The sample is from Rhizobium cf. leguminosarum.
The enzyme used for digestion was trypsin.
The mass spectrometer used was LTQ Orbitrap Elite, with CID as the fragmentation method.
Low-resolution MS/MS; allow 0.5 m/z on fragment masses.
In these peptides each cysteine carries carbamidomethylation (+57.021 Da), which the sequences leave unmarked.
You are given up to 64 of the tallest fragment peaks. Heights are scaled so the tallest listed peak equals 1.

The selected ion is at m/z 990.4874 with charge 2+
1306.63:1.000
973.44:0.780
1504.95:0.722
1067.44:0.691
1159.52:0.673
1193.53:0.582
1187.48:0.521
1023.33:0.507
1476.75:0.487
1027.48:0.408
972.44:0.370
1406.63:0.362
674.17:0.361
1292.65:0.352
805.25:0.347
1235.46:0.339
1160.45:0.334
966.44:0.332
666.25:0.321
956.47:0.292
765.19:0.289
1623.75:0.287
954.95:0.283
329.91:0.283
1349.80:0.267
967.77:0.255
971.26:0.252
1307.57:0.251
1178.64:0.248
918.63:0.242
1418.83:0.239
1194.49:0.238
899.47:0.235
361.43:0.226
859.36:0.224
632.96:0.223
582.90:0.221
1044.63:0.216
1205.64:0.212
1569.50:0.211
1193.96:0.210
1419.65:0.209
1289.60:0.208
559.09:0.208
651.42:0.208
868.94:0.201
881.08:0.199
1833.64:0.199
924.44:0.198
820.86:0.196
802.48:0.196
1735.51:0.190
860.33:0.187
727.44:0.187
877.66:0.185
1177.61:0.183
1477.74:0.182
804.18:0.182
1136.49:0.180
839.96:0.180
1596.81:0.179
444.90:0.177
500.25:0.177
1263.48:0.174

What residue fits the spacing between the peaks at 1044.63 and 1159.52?
The residue mass of aspartate (D) is 115.03, which matches the gap of 114.89.

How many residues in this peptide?
It has 17 residues.

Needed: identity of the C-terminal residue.
The residue is arginine (R).

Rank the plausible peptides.
1. DQLFGLFDQLEEALDAR [0.99]

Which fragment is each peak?
674.17: y6 or b6 | 868.94: y15^2 | 899.47: y8-17 | 1027.48: y9-17 | 1044.63: y9 | 1159.52: y10 | 1160.45: y10 13C | 1177.61: b10 | 1289.60: b11-17 or y11-17 | 1306.63: y11 | 1307.57: y11 13C | 1419.65: y12 | 1476.75: y13 | 1477.74: y13 13C | 1623.75: y14

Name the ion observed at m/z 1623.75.
Peak at m/z 1623.75, assigned y14: the last 14 residues (FGLFDQLEEALDAR), charge 1+.